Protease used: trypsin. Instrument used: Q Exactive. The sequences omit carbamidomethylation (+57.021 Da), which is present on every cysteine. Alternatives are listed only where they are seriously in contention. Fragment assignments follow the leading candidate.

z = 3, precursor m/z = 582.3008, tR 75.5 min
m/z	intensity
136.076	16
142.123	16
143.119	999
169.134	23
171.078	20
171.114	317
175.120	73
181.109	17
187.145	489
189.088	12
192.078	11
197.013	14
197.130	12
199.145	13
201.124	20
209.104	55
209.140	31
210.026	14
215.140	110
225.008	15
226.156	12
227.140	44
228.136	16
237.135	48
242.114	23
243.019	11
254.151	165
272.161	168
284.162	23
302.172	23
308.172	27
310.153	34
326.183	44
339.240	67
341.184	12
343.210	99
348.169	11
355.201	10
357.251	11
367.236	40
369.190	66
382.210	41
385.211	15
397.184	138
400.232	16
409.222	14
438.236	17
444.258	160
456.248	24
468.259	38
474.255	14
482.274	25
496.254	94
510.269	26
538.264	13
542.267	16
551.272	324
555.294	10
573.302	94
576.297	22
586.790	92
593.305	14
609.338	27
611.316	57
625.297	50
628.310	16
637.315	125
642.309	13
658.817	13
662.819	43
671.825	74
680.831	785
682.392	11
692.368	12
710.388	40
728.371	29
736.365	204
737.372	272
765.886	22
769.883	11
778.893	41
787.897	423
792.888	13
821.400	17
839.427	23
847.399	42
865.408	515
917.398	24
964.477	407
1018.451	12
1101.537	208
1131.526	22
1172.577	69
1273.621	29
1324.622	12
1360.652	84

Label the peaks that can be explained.
175.120 (y1 +R), 343.210 (y3 +PA), 444.258 (y4 +T), 573.302 (y5 +E), 736.365 (y6 +Y), 865.408 (y7 +E), 964.477 (y8 +V), 1101.537 (y9 +H), 551.272 (y9 2+), 1273.621 (y11 +TA), 637.315 (y11 2+), 1360.652 (y12 +S), 680.831 (y12 2+), 737.372 (y13 2+ +I), 787.897 (y14 2+ +T), 171.114 (b2 +GI), 272.161 (b3 +T), 326.183 (y3-NH3), 555.294 (y5-H2O), 847.399 (y7-H2O), 542.267 (y9-H2O 2+), 628.310 (y11-H2O 2+), 671.825 (y12-H2O 2+), 728.371 (y13-H2O 2+), 778.893 (y14-H2O 2+), 254.151 (b3-H2O), 367.236 (b4-H2O), 382.210 (b8-H2O 2+), 143.119 (a2), 576.297 (precursor-H2O 3+), 171.078 (int. ST-H2O), 181.109 (int. AH-CO), 187.145 (int. IT-CO), 189.088 (int. ST), 197.130 (int. IT-H2O), 201.124 (int. IS), 209.104 (int. AH), 209.140 (int. HV-CO), 215.140 (int. IT), 237.135 (int. HV), 284.162 (int. TIS-H2O), 302.172 (int. TIS), 308.172 (int. AHV), 310.153 (int. TAH), 397.184 (int. STAH), 409.222 (int. TAHV), 136.076 (imm(Y))

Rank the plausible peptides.
GITISTAHVEYETPAR
Reliability: 99%

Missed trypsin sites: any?
There are none.

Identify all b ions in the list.
b2 and b3.